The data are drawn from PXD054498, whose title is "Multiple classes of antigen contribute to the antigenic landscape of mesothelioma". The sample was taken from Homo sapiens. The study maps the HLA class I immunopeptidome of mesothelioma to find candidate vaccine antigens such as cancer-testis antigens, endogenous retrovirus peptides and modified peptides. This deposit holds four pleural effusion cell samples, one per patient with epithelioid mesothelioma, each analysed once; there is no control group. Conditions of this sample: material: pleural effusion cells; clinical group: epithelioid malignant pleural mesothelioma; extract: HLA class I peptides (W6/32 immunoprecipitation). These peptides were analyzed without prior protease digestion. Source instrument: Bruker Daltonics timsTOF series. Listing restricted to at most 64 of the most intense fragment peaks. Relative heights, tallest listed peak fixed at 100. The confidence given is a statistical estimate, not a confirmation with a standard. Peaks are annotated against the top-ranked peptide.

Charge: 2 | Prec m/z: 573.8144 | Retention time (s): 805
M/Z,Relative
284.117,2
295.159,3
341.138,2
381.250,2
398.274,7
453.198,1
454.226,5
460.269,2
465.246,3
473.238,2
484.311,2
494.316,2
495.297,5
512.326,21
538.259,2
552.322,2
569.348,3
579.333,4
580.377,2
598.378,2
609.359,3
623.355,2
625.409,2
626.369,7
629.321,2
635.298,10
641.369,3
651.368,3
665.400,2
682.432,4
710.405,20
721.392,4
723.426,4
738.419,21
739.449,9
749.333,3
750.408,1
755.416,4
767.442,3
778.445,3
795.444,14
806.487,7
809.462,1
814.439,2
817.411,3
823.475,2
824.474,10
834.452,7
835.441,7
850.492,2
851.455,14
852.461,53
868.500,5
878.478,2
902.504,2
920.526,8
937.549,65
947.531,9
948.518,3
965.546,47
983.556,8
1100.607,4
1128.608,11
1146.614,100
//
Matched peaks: 284.117 internal-PEG; 295.159 y2; 341.138 internal-NPE; 381.250 b3-17; 398.274 b3; 454.226 internal-PEGGL; 494.316 b4-18; 495.297 b4-17; 512.326 b4; 538.259 y5; 609.359 b5; 635.298 y6; 721.392 b6-17; 738.419 b6; 749.333 y7; 767.442 a7; 795.444 b7; 824.474 a8; 834.452 b8-18; 835.441 b8-17; 852.461 b8; 937.549 a9; 947.531 b9-18; 948.518 b9-17; 965.546 b9; 1146.614 precursor
Possible sequences: {"RIKNPEGGLY": 0.99}
Formula: C51H83N15O15 | Calculated monoisotopic mass: 1145.6193 Da | Share of listed intensity explained: 72% | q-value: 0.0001 | Protein match: NADPH oxidase 2 (CYBB, P04839) | Species: Homo sapiens | Stretches of unproven order: R1-K3